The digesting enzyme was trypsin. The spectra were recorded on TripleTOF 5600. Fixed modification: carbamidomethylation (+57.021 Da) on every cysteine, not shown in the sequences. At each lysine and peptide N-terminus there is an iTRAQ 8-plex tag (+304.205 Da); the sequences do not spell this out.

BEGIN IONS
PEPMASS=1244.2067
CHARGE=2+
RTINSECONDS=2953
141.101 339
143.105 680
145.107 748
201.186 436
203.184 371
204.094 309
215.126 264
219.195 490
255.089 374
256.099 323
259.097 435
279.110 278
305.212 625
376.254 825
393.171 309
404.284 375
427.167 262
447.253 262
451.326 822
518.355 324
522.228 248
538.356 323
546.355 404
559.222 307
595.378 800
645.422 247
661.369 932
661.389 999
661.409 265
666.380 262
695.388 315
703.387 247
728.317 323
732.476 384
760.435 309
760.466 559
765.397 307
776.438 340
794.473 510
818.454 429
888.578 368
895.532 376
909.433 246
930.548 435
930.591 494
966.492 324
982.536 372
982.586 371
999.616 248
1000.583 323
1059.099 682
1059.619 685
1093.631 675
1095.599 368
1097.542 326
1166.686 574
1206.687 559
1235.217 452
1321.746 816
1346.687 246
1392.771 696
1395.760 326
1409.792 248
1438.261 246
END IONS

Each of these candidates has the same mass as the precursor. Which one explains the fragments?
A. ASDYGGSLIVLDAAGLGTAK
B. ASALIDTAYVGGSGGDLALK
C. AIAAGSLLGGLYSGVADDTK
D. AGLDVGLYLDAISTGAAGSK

D = AGLDVGLYLDAISTGAAGSK. b and y ions with a match: 2 for A, 2 for B, 2 for C and 16 for D.

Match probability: 99%
Assigned peaks: 451.326: y1+; 538.356: y2+; 595.378: y3+; 794.473: y6+; 895.532: y7+; 982.536: y8+; 1166.686: y10+; 376.254: b1+; 546.355: b3+; 661.389: b4+; 760.466: b5+; 930.548: b7+; 1093.631: b8+; 1206.687: b9+; 1321.746: b10+; 1392.771: b11+; 518.355: a3+; 1235.217: precursor-H2O++